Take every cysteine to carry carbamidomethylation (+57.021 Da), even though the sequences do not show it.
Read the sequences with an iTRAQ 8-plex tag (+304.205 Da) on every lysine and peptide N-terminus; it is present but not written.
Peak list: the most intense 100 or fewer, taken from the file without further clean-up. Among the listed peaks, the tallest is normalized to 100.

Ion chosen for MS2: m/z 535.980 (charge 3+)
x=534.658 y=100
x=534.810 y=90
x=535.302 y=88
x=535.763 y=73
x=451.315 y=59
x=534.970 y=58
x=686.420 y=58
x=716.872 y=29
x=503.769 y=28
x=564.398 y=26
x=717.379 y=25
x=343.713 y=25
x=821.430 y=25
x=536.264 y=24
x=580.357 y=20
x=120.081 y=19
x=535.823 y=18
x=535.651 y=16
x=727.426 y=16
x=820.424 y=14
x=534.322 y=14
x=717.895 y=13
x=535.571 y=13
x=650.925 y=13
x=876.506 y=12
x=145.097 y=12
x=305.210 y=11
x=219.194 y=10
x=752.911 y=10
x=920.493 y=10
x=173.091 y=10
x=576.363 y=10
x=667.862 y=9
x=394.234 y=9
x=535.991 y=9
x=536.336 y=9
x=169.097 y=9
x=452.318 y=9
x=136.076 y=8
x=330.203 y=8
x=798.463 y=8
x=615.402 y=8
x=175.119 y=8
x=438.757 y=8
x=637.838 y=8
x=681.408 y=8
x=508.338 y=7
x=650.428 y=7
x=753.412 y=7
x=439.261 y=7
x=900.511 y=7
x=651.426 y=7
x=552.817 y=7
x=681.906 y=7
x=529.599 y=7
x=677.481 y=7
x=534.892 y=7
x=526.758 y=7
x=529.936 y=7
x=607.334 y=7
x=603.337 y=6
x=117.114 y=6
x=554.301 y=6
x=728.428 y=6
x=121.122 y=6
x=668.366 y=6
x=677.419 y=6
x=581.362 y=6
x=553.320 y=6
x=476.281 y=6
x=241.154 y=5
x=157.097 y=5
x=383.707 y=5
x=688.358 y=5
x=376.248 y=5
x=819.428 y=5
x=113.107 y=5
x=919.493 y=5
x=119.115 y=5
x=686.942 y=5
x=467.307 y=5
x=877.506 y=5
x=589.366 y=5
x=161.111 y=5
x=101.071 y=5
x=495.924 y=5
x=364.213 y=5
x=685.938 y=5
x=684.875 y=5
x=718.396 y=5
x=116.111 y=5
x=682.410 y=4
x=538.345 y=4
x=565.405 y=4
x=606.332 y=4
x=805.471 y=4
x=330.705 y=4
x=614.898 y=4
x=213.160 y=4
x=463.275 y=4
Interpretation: GSTGVDVPITSLR
Confidence: probable, 90%
Alternative assignments: none in contention
Monoisotopic mass: 1604.9040 Da
Share of listed intensity explained: 14%
Backbone bonds with an ion: 7 of 12
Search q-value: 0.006
Protein match: Coatomer subunit alpha (PHATRDRAFT_21929, B7G4Z7)
Protein positions: 359-371
Species: Phaeodactylum tricornutum
Neutral mass: 1604.918 Da
Order not fixed by the main ion series: G1-G4, T10-L12
Annotated peaks: 175.119 [y1+ +R]; 476.281 [y4+ +TSL]; 589.366 [y5+ +I]; 686.420 [y6+ +P]; 343.713 [y6++]; 900.511 [y8+ +DV]; 607.334 [b4+]; 821.430 [b6+ +VD]; 920.493 [b7+ +V]; 305.210 [whole tag]; 113.107 [reporter ion]; 116.111 [reporter ion]; 117.114 [reporter ion]; 119.115 [reporter ion]; 121.122 [reporter ion]

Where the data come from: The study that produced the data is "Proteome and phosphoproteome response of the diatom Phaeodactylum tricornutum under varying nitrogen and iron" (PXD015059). The sample was taken from Phaeodactylum tricornutum. Sample conditions: material: cells. The protease here was trypsin. Instrument for these spectra: LTQ Orbitrap Velos.